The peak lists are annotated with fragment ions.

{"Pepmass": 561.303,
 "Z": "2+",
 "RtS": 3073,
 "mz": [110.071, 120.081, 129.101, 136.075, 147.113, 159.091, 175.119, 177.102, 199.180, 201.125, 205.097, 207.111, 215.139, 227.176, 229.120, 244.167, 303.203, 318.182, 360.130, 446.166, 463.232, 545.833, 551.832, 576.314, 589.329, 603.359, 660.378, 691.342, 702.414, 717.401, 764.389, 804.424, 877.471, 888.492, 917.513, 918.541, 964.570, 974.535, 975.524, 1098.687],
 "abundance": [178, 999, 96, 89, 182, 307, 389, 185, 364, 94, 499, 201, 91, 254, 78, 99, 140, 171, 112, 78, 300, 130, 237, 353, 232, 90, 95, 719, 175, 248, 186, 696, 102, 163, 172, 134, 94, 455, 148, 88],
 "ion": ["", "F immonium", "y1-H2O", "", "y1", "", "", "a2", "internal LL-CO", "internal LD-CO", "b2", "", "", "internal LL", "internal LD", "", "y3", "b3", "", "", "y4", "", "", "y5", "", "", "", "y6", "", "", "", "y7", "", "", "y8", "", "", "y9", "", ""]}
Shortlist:
#1 FGLLDIC(+57.02)GVK	99%
Mods: carbamidomethylation on C7
Molecular formula: C51H84N12O14S
Matched intensity: 61%
Source protein: Prostaglandin reductase 1 (PTGR1, Q3SZJ4)
Protein positions: 131-140
Protein's organism: Bos taurus
Measured neutral mass: 1120.591 Da

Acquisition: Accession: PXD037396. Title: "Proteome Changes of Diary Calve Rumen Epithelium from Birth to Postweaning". Biological source: Bos taurus. Sample conditions: strain: Holstein; material: rumen epithelium. Proteins were cut into peptides with trypsin. Instrument and fragmentation method: Q Exactive HF, HCD.